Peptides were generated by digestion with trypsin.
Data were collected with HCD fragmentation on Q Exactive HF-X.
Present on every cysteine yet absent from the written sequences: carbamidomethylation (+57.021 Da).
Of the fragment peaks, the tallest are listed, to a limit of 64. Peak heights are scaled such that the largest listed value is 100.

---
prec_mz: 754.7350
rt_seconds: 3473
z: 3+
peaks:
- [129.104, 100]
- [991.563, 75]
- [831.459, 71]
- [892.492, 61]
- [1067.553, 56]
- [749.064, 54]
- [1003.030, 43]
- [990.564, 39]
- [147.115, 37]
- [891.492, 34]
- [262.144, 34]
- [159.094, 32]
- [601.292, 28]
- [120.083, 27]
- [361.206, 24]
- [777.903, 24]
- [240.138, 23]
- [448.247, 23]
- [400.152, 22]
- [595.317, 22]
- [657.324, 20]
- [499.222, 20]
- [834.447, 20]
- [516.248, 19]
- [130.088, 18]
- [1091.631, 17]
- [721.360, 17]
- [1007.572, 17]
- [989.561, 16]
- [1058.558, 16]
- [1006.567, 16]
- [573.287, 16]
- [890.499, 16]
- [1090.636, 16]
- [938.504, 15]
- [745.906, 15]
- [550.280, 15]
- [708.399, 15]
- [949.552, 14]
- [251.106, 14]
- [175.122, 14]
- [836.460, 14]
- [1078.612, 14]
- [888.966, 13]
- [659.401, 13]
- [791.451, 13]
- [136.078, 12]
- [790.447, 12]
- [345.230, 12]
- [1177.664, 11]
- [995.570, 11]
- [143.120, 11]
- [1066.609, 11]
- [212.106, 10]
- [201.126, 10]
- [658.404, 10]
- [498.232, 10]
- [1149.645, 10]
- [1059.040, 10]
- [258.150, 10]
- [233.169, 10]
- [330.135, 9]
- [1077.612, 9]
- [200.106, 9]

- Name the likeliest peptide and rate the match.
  {"KEEVDLRNDVDQLLFSVDK": 0.99}

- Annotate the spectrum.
  y1: 147.115
y2: 262.144
y4: 448.247
y5: 595.317
y6: 708.399
y8: 949.552
y14^2+: 831.459
y15^2+: 888.966
y16^2+: 938.504
y17^2+: 1003.030
y18^2+: 1067.553
b2: 258.150
b5: 601.292
b9^2+: 550.280
b11^2+: 657.324
b12^2+: 721.360
b13^2+: 777.903
b14^2+: 834.447
y1-H2O: 129.104
y1-NH3: 130.088
y18-NH3^2+: 1059.040
b2-H2O: 240.138
parent-NH3^3+: 749.064
internal-DVD: 330.135
imm(F): 120.083

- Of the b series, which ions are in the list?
  b2, b5, b9, b11, b12, b13 and b14.

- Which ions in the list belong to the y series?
  y1, y2, y4, y5, y6, y8, y14, y15, y16, y17 and y18.

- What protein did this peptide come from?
  Chaperone protein DnaK (dnaK, A0AAW8R8X6, Carnobacterium divergens), residues 501 to 519 (not unique: other genes encoding it, 1).

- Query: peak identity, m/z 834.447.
  Ion b14^2+ is the peak at m/z 834.447: the first 14 residues (KEEVDLRNDVDQLL), charge 2+.